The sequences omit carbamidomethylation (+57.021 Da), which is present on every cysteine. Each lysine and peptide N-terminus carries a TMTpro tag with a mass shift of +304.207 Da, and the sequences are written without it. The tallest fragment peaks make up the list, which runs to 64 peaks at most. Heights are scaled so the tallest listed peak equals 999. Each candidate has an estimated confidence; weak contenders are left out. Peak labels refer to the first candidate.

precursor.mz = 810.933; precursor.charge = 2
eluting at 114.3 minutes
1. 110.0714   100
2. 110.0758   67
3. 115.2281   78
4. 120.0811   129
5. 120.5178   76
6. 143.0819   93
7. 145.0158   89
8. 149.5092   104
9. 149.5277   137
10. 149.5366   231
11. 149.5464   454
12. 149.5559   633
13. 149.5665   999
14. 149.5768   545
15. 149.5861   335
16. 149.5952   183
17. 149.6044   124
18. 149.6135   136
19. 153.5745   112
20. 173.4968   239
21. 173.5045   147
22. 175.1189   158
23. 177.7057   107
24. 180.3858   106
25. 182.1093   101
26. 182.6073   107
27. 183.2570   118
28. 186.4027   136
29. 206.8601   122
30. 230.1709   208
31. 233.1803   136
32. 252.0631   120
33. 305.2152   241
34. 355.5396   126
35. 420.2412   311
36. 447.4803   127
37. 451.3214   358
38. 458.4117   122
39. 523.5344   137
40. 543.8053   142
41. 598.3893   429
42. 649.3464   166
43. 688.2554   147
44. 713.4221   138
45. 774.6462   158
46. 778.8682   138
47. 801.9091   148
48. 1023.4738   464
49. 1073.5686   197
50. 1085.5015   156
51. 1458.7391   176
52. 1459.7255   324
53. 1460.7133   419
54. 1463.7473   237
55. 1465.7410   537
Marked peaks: y1 (451.3214), y2 (598.3893), y3 (713.4221), y6 (1073.5686), b1 (420.2412), b4 (649.3464), b7 (1023.4738), Imm-F (120.0811), intact tag (305.2152)
Best candidate: DAGTCVDFK - high
Modifications: only the fixed ones
Theoretical neutral mass: 1619.8474 Da
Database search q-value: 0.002
Protein match: Collagen alpha-3(VI) chain (Col6a3, E9PWQ3)
Position in protein: 3233-3241
Measured neutral mass: 1619.851 Da
Order not fixed by the main ion series: A2-G3, C5-V6

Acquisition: Organism(s): Mus musculus. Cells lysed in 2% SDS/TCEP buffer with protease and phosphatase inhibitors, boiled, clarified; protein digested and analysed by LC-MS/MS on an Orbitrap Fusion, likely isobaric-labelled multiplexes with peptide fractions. Proteins were subjected to digestion with trypsin. The spectra come from Orbitrap Fusion, and fragmentation was by HCD.